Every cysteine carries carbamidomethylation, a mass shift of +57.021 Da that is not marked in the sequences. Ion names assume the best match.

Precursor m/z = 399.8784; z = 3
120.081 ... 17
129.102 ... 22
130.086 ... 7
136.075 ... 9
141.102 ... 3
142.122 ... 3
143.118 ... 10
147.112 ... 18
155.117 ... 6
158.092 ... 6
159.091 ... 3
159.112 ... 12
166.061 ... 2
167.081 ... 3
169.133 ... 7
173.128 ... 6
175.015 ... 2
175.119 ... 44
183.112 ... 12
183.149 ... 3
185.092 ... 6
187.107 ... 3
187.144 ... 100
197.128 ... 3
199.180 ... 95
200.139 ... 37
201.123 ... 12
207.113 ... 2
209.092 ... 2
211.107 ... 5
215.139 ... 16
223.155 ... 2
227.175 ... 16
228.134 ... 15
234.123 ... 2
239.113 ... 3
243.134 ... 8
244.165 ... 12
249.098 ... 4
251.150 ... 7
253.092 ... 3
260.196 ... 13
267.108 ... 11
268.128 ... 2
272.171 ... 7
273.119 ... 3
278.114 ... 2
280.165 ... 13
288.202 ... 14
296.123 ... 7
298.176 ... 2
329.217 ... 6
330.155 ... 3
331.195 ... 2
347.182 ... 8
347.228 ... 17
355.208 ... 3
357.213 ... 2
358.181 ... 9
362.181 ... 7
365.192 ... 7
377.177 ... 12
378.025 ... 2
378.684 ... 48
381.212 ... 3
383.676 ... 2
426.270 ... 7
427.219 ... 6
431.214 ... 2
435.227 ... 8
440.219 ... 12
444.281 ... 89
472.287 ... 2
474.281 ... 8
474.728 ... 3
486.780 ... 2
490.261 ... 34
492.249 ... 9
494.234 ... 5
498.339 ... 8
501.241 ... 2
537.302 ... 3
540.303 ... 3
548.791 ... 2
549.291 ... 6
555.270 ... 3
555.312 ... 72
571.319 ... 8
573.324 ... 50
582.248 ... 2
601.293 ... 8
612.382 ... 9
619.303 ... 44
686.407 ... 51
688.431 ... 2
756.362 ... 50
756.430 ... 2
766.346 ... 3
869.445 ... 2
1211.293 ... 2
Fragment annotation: 175.12 = y1 +R; 377.18 = y3 +SD; 490.26 = y4 +L; 619.30 = y5 +E; 756.36 = y6 +H; 378.68 = y6++; 869.45 = y7 +I; 435.23 = y7++; 492.25 = y8++ +N; 548.79 = y9++ +L; 215.14 = b2 +TL; 158.09 = y1-NH3; 273.12 = y2-NH3; 601.29 = y5-H2O; 197.13 = b2-H2O; 187.14 = a2; 365.19 = internal NIH; 494.23 = internal NIHE
Proposed peptide: TLNIHELSDR
Certainty: secure, 99%
Competing matches: n/a
Modified residues: none
Elemental formula: C50H84N16O18
Monoisotopic mass: 1196.6149 Da
Intensity explained: 31%
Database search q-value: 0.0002
Precursor neutral mass: 1196.613 Da
Order not shown by the fragments: S8-D9
Probable second peptide in the scan: LIEISPK/2 at m/z 400.25, with 147.11 = y1; 227.18 = b2; 244.17 = y2; 331.20 = y3; 444.28 = y4; 573.32 = y5; 686.41 = y6

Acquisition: The analysed material came from Saccharomyces cerevisiae. Experimental condition: strain: BY4742 derivative; material: purified oligosaccharyltransferase complex; genotype: OST3 complex only (ost6 deletion, OST3 overexpression, OST4-1D4 tag); extract: tryptic peptides, EndoH deglycosylated. Protease for the digest: trypsin. The fragmentation method was HCD, and the measurements were made on Q Exactive.